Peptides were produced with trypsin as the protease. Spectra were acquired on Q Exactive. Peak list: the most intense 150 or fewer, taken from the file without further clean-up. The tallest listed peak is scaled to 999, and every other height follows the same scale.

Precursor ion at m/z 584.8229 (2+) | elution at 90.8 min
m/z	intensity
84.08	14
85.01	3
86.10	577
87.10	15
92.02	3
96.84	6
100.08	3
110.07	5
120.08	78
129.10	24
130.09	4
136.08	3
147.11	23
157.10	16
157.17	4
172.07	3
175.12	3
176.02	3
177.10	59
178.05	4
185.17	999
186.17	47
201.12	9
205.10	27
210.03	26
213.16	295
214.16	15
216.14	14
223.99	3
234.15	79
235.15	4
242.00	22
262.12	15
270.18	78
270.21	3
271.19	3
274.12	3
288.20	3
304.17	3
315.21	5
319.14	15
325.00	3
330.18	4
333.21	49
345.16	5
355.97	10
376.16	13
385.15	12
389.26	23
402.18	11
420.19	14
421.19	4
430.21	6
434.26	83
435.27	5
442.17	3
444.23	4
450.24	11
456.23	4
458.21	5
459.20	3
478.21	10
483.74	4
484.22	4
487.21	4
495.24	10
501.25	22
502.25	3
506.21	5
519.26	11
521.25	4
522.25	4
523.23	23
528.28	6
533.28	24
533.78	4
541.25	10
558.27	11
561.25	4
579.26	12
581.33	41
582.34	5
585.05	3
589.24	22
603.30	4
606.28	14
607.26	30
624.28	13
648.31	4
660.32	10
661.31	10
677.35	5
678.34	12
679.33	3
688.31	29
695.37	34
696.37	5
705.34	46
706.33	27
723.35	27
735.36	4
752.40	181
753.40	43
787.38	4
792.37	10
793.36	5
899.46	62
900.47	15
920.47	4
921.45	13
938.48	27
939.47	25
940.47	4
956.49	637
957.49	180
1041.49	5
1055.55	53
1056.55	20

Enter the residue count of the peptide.
It contains 11 residues.

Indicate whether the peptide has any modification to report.
None.

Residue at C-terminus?
K (lysine).

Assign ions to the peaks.
185.17 -> a2+, 956.49 -> y9+, 86.10 -> imm. L/I, 213.16 -> b2+, 752.40 -> y7+, 957.49 -> y9+ 13C, 434.26 -> y4+, 234.15 -> y2+, 270.18 -> b3+, 120.08 -> imm. F, 899.46 -> y8+, 177.10 -> int. GF-CO, 1055.55 -> y10+, 333.21 -> y3+, 186.17 -> a2+ 13C, 753.40 -> y7+ 13C, 581.33 -> y5+, 695.37 -> y6+, 938.48 -> y9-H2O+, 205.10 -> int. GF, 129.10 -> y1-H2O+, 147.11 -> y1+, 1056.55 -> y10+ 13C, 157.10 -> int. VG, 900.47 -> y8+ 13C, 262.12 -> int. NF, 214.16 -> b2+ 13C, 319.14 -> int. FGN, 87.10 -> imm. L/I 13C, 84.08 -> imm. K-NH3, 216.14 -> y2-H2O+, 420.19 -> int. GNFT, 376.16 -> int. GFGN, 450.24 -> y8++, 201.12 -> int. TV, 528.28 -> y10++, 315.21 -> y3-H2O+, 435.27 -> y4+ 13C, 696.37 -> y6+ 13C, 582.34 -> y5+ 13C, 235.15 -> y2+ 13C, 130.09 -> y1-NH3+, 735.36 -> y7-NH3+, 421.19 -> int. GNFT 13C, 304.17 -> int. VGF, 172.07 -> int. GN, 271.19 -> b3+ 13C

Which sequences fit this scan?
LVGFGNFTVSK - 0.99

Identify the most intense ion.
m/z 185.17 is assigned as a2+, that is, the first 2 residues (LV), charge 1+, minus CO.

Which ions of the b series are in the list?
b2 and b3.

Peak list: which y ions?
y1, y2, y3, y4, y5, y6, y7, y8, y9 and y10.

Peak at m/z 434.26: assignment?
The ion observed at m/z 434.26 is y4+. It represents the last 4 residues (TVSK), charge 1+.